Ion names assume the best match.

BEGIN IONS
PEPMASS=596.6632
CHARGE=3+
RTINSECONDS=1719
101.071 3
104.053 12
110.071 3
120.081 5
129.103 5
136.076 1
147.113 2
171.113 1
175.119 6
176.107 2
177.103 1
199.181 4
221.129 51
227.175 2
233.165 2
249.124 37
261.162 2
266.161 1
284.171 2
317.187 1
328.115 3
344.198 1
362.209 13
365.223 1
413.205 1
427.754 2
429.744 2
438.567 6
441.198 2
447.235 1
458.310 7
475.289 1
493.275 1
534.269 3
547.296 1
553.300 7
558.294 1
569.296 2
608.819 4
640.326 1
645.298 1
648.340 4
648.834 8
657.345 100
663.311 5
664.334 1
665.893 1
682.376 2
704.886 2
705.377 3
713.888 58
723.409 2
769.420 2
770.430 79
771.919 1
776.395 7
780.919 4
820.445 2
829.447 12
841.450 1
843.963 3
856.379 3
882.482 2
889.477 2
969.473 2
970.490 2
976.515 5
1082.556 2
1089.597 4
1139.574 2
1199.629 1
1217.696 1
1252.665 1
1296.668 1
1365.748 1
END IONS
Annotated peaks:
175.119,y1
458.310,y4
365.223,y6++
429.744,y7++
558.294,y9++
608.819,y10++
657.345,y11++
713.888,y12++
770.430,y13++
843.963,y14++
249.124,b2
362.209,b3
475.289,b4
841.450,y7-NH3
970.490,y8-NH3
1296.668,y11-NH3
648.340,y11-H2O++
648.834,y11-NH3++
704.886,y12-H2O++
705.377,y12-NH3++
344.198,b3-H2O
221.129,a2
171.113,int(AV)
199.181,int(IL-CO)
227.175,int(IL)
233.165,int(FI-CO)
261.162,int(FI)
101.071,Q immonium
120.081,F immonium
Top candidate: TFILPTQEERDLAVR (confidence 99%)
Calculated mass: 1786.9577 Da
Precursor mass error: +5.6 ppm
Cleavages seen: 10 of 14
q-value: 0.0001
Organism: Methanococcus maripaludis
Observed mass: 1786.968 Da

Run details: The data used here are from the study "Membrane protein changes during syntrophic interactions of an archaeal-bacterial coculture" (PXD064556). Species in the dataset: Nitratidesulfovibrio vulgaris str. Hildenborough and Methanococcus maripaludis S2. Sample details: treatment: monoculture; material: whole cells; medium: CCMA medium, anaerobic, 37 °C; time: stationary phase. Protease used: trypsin. Instrument: Orbitrap Exploris 480, HCD.